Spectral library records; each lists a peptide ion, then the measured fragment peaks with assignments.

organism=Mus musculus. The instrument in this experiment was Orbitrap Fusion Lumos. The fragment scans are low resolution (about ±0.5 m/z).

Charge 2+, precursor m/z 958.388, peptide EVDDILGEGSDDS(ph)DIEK
129.09 13 y1-H2O
130.10 8
136.06 40
147.10 15 y1
152.07 12
156.11 8
183.11 66
185.10 13
187.18 13
199.13 14
201.12 97 a2
203.14 10
211.12 46 b2-H2O
215.19 13
226.14 9
227.22 11
229.16 40 b2
231.06 45
243.13 19
258.18 19 y2-H2O
269.22 18
276.19 24 y2
297.21 15
298.14 21
300.11 21
306.10 15
312.21 10
316.17 18 a3
326.18 59 b3-H2O
329.06 9
330.16 33
342.23 13
344.15 42 b3
385.18 12
389.29 26 y3
395.19 44
396.15 9
397.20 11
412.24 8
413.17 26
415.17 21
423.16 15
427.19 8
428.17 11
441.23 88 b4-H2O
442.28 17 b4-H2O iso1
443.24 11
457.30 11
459.17 71 b4
460.19 13 b4 iso1
473.25 21
486.25 10
502.15 10
504.31 17 y4
508.26 13
526.23 21
527.22 15
528.20 10
541.20 17
542.25 11
543.22 10
544.24 26 a5
554.20 13 b5-H2O
555.17 11
559.21 19
572.34 16 b5
573.32 32 y5-H3PO4
654.23 9 y5-NH3
657.25 9
670.26 16
671.36 10
672.40 15
685.33 9 b6
688.38 53 y6-H3PO4
689.35 16 y6-H3PO4 iso1
709.32 8
727.23 14
745.26 17
783.37 10
801.30 8
803.36 19 y7-H3PO4
804.39 8 y7-H3PO4 iso1
830.35 10
840.33 14
858.37 21
890.43 20 y8-H3PO4
929.39 12
947.42 59 y9-H3PO4
948.42 23 y9-H3PO4 iso1
987.41 9
1045.49 9 y9
1058.53 13
1076.49 14 y10-H3PO4
1115.57 16
1133.50 100 y11-H3PO4
1134.53 39 y11-H3PO4 iso1
1228.68 9
1231.53 10 y11
1246.63 39 y12-H3PO4
1247.63 22 y12-H3PO4 iso1
Match confidence: 98%